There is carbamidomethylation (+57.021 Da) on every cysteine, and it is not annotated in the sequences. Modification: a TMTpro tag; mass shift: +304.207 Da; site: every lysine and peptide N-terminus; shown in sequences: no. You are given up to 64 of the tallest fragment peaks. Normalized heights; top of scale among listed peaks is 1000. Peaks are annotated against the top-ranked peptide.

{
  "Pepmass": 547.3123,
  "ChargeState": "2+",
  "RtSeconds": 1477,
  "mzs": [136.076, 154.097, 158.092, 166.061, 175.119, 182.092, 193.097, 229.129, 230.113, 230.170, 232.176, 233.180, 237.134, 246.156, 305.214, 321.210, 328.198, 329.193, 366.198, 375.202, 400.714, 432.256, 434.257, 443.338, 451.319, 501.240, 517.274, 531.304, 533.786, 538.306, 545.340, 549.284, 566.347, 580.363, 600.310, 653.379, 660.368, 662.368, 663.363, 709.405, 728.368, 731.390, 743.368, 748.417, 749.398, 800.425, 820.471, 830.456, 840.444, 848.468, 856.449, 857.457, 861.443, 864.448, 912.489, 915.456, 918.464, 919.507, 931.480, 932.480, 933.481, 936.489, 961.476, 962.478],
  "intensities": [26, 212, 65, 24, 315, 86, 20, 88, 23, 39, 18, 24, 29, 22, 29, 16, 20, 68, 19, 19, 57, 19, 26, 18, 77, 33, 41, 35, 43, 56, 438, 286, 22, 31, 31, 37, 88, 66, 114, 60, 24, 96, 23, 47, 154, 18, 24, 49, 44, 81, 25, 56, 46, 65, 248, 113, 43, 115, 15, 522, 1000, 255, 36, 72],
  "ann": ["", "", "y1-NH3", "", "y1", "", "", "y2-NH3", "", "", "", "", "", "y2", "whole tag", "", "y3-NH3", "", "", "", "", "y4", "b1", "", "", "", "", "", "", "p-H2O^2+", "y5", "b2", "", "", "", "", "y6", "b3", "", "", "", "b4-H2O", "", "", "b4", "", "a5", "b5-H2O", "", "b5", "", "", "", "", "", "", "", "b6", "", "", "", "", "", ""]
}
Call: EDLSVAR [0.99]
Formula: C40[13C]7H81N11[15N]2O16 | Theoretical neutral mass: 1092.6100 Da | Precursor error: +0.1 ppm | Cleavages seen: 6 of 6 | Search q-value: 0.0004 | Species: Mus musculus | Order taken from the database: none

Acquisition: Sample species: Mus musculus. Proximity biotinylation with an Arl13b-TurboID knock-in mouse was used to map the proteome of primary cilia in brain and compare it with kidney cilia. Streptavidin-enriched biotinylated proteins from TurboID and control tissues were quantified by multiplexed TMTpro proteomics after high-pH fractionation. Experimental condition: extract: streptavidin-enriched biotinylated proteins; fraction: fraction 2. Proteolysis: trypsin. Peptide fragmentation: HCD.